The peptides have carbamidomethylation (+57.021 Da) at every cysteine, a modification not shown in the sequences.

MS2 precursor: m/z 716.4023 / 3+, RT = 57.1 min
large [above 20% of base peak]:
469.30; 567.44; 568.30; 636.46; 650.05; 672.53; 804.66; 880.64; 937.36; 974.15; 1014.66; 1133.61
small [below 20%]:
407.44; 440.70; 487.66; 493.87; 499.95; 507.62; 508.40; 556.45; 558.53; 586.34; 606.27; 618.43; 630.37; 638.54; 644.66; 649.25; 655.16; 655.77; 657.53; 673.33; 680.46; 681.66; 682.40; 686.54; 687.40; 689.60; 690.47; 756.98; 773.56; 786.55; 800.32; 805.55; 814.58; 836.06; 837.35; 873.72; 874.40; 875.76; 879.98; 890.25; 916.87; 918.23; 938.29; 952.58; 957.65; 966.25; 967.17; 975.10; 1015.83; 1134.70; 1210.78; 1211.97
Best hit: TVISKFQPLPVGPM[Oxidation]PPPTPK (almost certain, 99%)
Chemical formula: C101H163N23O26S | Monoisotopic mass: 2146.1860 Da | Backbone bonds with an ion: 9 of 19 | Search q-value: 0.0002 | Protein match: Galactosidase beta 1 like (GLB1L, A0A8V0ZI47) | Position in protein: 348-367 | Species: Gallus gallus | Precursor neutral mass: 2146.185 Da | Order taken from the database: T1-V2, I3-S4, K5-Q7, P8-L9, P13-M14, P15-T18, P19-K20
Ions assigned: 636.46 is y6, 880.64 is y8, 937.36 is y9, 1133.61 is y11, 567.44 is y11²⁺, 672.53 is y13²⁺, 874.40 is y16²⁺, 974.15 is y18²⁺, 650.05 is y18³⁺, 804.66 is b7, 1014.66 is b9, 556.45 is b10²⁺, 1210.78 is b11, 952.58 is b18²⁺, 618.43 is y6-H2O, 786.55 is b7-H2O, 606.27 is b11²⁺ or y17-H2O³⁺, 938.29 is y9 iso1, 1015.83 is b9 iso1, 1134.70 is y11 iso1

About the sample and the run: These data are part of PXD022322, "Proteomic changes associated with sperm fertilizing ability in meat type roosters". The sample was sourced from Gallus gallus. The peptides result from digestion with trypsin. The spectra were recorded on LTQ Orbitrap Velos. Expect fragment mass errors of up to 0.5 m/z.